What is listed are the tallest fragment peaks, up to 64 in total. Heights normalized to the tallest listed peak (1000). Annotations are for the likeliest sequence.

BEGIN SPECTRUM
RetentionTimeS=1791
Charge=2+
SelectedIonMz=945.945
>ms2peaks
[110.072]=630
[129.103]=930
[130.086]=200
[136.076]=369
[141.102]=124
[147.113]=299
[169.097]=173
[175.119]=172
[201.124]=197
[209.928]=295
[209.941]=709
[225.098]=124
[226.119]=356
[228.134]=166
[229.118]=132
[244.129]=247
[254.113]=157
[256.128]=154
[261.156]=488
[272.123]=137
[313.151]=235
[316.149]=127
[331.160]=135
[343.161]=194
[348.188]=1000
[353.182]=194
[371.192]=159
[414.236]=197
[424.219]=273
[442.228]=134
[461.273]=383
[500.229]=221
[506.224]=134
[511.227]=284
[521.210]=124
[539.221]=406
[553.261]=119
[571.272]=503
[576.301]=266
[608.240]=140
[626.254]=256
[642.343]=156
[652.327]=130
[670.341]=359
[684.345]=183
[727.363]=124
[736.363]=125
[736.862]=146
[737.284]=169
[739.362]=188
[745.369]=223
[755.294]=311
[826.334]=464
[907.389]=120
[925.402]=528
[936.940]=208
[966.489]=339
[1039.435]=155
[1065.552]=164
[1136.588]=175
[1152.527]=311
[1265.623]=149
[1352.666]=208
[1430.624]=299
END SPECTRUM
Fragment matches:
imm. H	110.072
y1-H2O	129.103
y1-NH3	130.086
imm. Y	136.076
y1	147.113
internal IS	201.124
internal HS	225.098
internal AVG	228.134
internal DI	229.118
y2-NH3	244.129
y2	261.156
internal DIS	316.149
y3-NH3	331.160
y3	348.188
y4	461.273
a6	511.227
b6-H2O	521.210
b6	539.221
y5	576.301
b7-H2O	608.240
b7	626.254
y14-H2O++	736.363
y14-NH3++	736.862
b8-H2O	737.284
y6	739.362
y14++	745.369
b8	755.294
b9	826.334
b10-H2O	907.389
b10	925.402
p-H2O++	936.940
y9	966.489
b12	1039.435
y10	1065.552
y11	1136.588
b13	1152.527
y13	1352.666
b15	1430.624
Sequences that fit:
  GSAGEHSEAVGGLYDISNK, 99%
Calculated mass: 1889.8755 Da
Share of listed intensity explained: 66%
Bond coverage: 13 of 18
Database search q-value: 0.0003
Observed mass: 1889.875 Da
Order not fixed by the main ion series: G1-E5

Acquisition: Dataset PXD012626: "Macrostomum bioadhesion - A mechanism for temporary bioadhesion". Organism of origin: Macrostomum lignano. Sample conditions: strain: DV1. Digestion enzyme: trypsin. The fragmentation method was HCD, and the measurements were made on Q Exactive.